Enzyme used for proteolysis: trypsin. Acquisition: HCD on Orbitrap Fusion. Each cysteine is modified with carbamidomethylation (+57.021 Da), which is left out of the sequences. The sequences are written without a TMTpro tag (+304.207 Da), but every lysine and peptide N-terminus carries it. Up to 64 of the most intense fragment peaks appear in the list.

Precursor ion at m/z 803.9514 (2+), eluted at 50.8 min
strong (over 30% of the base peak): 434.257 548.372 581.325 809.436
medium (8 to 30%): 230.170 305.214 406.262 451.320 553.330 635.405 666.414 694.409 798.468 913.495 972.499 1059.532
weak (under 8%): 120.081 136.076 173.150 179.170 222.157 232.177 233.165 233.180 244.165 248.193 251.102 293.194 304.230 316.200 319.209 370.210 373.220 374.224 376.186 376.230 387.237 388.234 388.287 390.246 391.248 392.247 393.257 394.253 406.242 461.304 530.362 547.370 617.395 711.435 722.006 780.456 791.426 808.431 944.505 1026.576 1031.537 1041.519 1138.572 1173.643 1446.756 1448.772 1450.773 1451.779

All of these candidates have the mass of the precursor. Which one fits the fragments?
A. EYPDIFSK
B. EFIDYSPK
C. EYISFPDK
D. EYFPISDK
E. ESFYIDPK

Option B: EFIDYSPK. A count of matched b and y ions gives 3 for A, 13 for B, 4 for C, 3 for D and 6 for E.

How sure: 99%
Peak annotations: 451.32 -> y_1 | 548.37 -> y_2 | 635.41 -> y_3 | 798.47 -> y_4 | 913.50 -> y_5 | 1026.58 -> y_6 | 1173.64 -> y_7 | 434.26 -> b_1 | 581.33 -> b_2 | 694.41 -> b_3 | 809.44 -> b_4 | 972.50 -> b_5 | 1059.53 -> b_6 | 530.36 -> y_2-H2O | 617.40 -> y_3-H2O | 780.46 -> y_4-H2O | 791.43 -> b_4-H2O | 1041.52 -> b_6-H2O | 1138.57 -> b_7-H2O | 406.26 -> a_1 | 553.33 -> a_2 | 666.41 -> a_3 | 944.51 -> a_5 | 1031.54 -> a_6 | 251.10 -> internal YS | 376.19 -> internal FID | 120.08 -> F immonium | 136.08 -> Y immonium | 305.21 -> intact tag